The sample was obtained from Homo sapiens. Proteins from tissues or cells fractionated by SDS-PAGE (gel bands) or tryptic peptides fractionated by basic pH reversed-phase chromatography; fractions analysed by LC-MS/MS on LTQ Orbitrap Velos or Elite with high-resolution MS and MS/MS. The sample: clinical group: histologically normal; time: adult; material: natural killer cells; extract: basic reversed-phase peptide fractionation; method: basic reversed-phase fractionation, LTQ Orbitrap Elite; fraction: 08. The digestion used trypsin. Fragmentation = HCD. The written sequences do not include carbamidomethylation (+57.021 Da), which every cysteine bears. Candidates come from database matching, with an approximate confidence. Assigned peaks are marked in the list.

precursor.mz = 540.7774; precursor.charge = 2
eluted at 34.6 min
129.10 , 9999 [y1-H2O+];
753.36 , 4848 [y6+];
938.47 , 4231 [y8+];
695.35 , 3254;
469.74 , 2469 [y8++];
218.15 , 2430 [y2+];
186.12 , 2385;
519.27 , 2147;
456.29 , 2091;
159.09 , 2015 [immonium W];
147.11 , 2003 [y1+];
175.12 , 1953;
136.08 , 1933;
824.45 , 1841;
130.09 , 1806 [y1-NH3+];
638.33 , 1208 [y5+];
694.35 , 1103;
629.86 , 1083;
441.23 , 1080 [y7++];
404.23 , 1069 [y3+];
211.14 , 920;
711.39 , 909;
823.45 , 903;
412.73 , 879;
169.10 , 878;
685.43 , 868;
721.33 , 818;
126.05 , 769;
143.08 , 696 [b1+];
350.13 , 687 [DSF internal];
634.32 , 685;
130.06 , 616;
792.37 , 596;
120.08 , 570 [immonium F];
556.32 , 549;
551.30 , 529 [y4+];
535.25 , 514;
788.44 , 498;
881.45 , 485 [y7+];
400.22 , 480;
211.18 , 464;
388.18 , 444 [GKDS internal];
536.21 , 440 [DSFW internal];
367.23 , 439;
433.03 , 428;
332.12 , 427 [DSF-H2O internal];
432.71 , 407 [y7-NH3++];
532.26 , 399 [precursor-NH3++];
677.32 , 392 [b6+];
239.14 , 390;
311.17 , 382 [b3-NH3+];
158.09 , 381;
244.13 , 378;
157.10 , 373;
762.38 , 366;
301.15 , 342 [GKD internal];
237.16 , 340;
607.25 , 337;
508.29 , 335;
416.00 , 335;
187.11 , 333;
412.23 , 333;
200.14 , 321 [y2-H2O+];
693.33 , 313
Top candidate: [Carbamyl]-VGKDSFWAK
Estimated confidence: 0.99
Monoisotopic mass: 1079.5400 Da | Share of listed intensity explained: 54% | Bond coverage: 8 of 8 | Protein: Drebrin-like protein (DBNL, Q9UJU6) | Protein positions: 174-182 | Neutral mass: 1079.540 Da